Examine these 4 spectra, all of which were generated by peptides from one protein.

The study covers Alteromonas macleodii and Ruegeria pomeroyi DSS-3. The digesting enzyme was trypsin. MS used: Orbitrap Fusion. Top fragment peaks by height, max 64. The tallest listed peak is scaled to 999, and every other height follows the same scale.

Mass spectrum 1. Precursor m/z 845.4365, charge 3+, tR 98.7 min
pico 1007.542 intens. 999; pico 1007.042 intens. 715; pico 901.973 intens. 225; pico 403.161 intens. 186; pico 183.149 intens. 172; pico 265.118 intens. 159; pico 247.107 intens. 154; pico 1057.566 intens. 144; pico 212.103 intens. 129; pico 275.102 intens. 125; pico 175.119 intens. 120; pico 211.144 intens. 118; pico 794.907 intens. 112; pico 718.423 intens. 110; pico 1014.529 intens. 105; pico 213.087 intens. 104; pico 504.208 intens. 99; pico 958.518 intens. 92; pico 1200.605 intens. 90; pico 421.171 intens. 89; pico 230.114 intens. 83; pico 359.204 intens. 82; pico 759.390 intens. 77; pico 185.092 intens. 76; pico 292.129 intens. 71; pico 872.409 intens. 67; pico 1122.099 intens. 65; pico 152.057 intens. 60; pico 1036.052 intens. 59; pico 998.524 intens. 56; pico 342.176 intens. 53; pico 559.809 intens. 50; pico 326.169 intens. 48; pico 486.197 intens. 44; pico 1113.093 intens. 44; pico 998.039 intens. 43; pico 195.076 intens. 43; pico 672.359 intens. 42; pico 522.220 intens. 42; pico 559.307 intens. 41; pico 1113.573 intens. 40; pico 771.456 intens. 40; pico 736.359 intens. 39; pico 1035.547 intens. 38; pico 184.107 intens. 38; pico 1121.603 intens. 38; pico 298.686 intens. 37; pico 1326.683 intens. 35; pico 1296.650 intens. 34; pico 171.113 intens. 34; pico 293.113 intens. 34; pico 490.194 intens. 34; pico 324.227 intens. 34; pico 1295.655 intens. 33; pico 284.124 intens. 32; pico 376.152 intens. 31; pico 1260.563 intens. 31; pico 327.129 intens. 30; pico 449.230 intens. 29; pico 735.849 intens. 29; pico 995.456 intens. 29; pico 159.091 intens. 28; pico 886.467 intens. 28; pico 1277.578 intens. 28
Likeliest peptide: EYQTPIITASSPEGARDFLVPSR
Posterior probability: 0.99
Fragment ions: 175.119 y(1)+, 183.149 int(PI-CO), 185.092 int(SP), 211.144 int(PI), 230.114 int(QT), 265.118 a(2)+, 275.102 b(2)-H2O+, 284.124 int(PEG), 292.129 int(YQ), 293.113 b(2)+, 324.227 int(PII), 342.176 y(3)-NH3+, 359.204 y(3)+, 403.161 b(3)-H2O+, 421.171 b(3)+, 504.208 b(4)-H2O+, 522.220 b(4)+, 559.307 y(10)++, 559.809 y(10)++ 13C, 672.359 y(12)++, 718.423 y(6)+, 759.390 y(14)++, 794.907 y(15)++, 901.973 y(17)++, 958.518 y(18)++, 998.039 y(19)-H2O++, 998.524 y(19)-NH3++, 1007.042 y(19)++, 1007.542 y(19)++ 13C, 1057.566 y(20)++, 1121.603 y(21)++, 1122.099 y(21)++ 13C, 1326.683 y(12)-NH3+
Looks chimeric with: NPDYWGADLNVNVGR/2 at m/z 845.40, with 212.103 b(2)+, 327.129 b(3)+, 490.194 b(4)+, 1014.529 y(10)+, 1200.605 y(11)+

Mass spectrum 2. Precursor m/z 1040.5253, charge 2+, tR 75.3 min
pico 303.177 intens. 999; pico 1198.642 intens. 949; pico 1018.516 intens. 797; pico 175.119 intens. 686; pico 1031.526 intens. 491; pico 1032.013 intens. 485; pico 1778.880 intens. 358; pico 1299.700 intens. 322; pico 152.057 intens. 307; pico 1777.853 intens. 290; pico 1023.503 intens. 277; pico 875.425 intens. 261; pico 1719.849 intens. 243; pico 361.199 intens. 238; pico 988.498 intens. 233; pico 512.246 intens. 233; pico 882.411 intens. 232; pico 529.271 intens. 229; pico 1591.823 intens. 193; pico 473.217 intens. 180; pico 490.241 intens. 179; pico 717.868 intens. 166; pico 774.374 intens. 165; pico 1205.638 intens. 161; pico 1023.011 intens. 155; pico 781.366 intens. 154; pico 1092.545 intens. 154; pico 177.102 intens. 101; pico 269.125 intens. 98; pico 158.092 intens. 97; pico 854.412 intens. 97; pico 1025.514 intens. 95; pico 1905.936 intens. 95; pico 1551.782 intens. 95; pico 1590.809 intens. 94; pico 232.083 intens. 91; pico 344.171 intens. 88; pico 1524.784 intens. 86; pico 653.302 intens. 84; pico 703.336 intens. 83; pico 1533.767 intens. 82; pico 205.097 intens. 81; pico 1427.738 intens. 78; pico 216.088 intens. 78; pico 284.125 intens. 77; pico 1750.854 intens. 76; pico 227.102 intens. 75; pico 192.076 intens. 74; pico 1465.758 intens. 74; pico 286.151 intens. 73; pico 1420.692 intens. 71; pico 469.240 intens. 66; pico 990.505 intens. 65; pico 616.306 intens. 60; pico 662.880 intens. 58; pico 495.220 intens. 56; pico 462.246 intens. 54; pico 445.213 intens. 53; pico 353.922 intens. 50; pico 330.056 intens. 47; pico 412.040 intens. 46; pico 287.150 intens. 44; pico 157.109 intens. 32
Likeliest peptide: GFREYQTPIITASSPEGAR
Posterior probability: 0.99
Fragment ions: 157.109 y(1)-H2O+, 158.092 y(1)-NH3+, 175.119 y(1)+, 177.102 a(2)+, 205.097 b(2)+, 227.102 int(PE), 284.125 int(PEG), 286.151 y(3)-NH3+, 303.177 y(3)+, 344.171 b(3)-NH3+, 361.199 b(3)+, 462.246 a(4)+, 473.217 b(4)-NH3+, 490.241 b(4)+, 512.246 y(5)-NH3+, 529.271 y(5)+, 616.306 y(6)+, 653.302 b(5)+, 703.336 y(7)+, 774.374 y(8)+, 781.366 b(6)+, 854.412 a(7)+, 875.425 y(9)+, 882.411 b(7)+, 988.498 y(10)+, 1031.526 parent-H2O++, 1032.013 parent-NH3++, 1092.545 b(9)+, 1198.642 y(12)+, 1205.638 b(10)+, 1299.700 y(13)+, 1427.738 y(14)+, 1533.767 b(14)-H2O+, 1551.782 b(14)+, 1590.809 y(15)+, 1719.849 y(16)+, 1777.853 b(16)+, 1905.936 b(18)+

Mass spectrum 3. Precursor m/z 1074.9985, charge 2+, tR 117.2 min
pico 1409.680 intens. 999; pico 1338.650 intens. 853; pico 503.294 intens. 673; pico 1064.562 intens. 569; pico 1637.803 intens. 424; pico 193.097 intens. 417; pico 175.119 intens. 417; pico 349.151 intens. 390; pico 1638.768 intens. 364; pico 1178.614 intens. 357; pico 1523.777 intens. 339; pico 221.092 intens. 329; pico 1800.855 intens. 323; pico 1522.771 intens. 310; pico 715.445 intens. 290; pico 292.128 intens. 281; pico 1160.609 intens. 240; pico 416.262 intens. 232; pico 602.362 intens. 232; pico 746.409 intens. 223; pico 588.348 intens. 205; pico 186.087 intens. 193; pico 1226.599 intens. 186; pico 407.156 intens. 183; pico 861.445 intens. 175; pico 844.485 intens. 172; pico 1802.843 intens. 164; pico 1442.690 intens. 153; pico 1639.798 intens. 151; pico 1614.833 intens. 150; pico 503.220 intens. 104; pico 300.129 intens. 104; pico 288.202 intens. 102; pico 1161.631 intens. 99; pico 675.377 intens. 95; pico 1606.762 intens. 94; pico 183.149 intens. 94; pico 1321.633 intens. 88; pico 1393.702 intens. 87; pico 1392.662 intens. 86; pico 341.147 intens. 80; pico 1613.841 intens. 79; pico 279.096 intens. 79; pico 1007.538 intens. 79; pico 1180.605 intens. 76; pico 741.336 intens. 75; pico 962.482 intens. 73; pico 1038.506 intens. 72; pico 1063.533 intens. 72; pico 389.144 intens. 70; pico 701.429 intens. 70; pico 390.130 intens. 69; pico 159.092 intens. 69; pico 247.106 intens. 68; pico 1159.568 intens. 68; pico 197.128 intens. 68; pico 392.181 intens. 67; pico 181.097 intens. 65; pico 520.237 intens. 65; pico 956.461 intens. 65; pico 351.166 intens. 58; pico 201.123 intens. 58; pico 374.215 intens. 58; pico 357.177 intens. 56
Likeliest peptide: GYQYDLAC(cam)NGYELVSGAIR
Posterior probability: 0.99
Fragment ions: 175.119 y(1)+, 193.097 a(2)+, 221.092 b(2)+, 279.096 int(YD), 288.202 y(2)+, 292.128 int(YQ), 349.151 b(3)+, 392.181 int(YDL), 407.156 int(QYD), 416.262 y(4)+, 503.294 y(5)+, 520.237 int(QYDL), 602.362 y(6)+, 715.445 y(7)+, 844.485 y(8)+, 1064.562 y(10)+, 1160.609 y(11)-H2O+, 1178.614 y(11)+, 1321.633 y(12)-NH3+, 1338.650 y(12)+, 1392.662 y(13)-NH3+, 1409.680 y(13)+, 1522.771 y(14)+, 1523.777 y(14)+ 13C, 1637.803 y(15)+, 1800.855 y(16)+

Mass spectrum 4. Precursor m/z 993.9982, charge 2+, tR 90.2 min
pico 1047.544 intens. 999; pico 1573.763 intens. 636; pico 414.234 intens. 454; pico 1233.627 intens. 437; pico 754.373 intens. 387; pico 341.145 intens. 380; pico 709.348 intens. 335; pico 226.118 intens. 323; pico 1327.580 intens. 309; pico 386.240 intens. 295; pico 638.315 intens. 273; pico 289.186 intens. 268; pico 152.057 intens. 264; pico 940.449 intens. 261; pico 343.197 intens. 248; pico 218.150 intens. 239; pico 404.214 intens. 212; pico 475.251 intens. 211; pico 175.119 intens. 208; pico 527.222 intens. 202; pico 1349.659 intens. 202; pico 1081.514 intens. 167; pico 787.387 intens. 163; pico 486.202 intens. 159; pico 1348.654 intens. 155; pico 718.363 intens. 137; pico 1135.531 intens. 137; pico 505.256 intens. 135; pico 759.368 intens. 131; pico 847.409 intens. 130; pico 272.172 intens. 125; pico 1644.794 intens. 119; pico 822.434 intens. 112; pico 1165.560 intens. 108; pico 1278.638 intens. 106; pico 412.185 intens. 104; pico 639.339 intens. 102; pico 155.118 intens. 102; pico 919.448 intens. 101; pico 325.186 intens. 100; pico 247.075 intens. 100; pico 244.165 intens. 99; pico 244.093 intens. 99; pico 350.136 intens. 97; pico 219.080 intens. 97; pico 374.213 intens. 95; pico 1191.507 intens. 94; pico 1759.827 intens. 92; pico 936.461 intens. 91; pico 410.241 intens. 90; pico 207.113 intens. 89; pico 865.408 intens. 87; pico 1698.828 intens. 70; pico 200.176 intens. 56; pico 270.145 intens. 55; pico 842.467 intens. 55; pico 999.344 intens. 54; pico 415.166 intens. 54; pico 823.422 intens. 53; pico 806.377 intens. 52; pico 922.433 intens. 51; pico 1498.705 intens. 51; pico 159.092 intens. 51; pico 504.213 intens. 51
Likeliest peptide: KVDAPQDWPQIAYADAAK
Posterior probability: 0.99
Fragment ions: 159.092 immonium W, 200.176 a(2)+, 218.150 y(2)+, 226.118 int(PQ), 244.093 int(QD), 289.186 y(3)+, 325.186 b(3)-H2O+, 341.145 int(PQD), 343.197 b(3)+, 350.136 int(YAD), 386.240 a(4)+, 404.214 y(4)+, 410.241 int(PQIA), 412.185 int(DAPQ), 414.234 b(4)+, 475.251 y(5)+, 527.222 int(PQDW), 638.315 y(6)+, 639.339 b(6)+, 709.348 y(7)+, 754.373 b(7)+, 787.387 y(14)++, 822.434 y(8)+, 922.433 b(8)-H2O+, 940.449 b(8)+, 1047.544 y(10)+, 1165.560 b(10)+, 1233.627 y(11)+, 1278.638 b(11)+, 1348.654 y(12)+, 1349.659 y(12)+ 13C, 1573.763 y(14)+, 1644.794 y(15)+, 1698.828 b(15)+, 1759.827 y(16)+

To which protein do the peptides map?
Aspartate--tRNA(Asp/Asn) ligase (aspS, Q5LUX6, Ruegeria pomeroyi).

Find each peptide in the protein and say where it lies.
GFREYQTPIITASSPEGAR (160-178), EYQTPIITASSPEGARDFLVPSR (163-185), KVDAPQDWPQIAYADAAK (269-286), GYQYDLACNGYELVSGAIR (477-495).

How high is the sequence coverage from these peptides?
The peptides cover 63 of the 593 residues, i.e. 11%.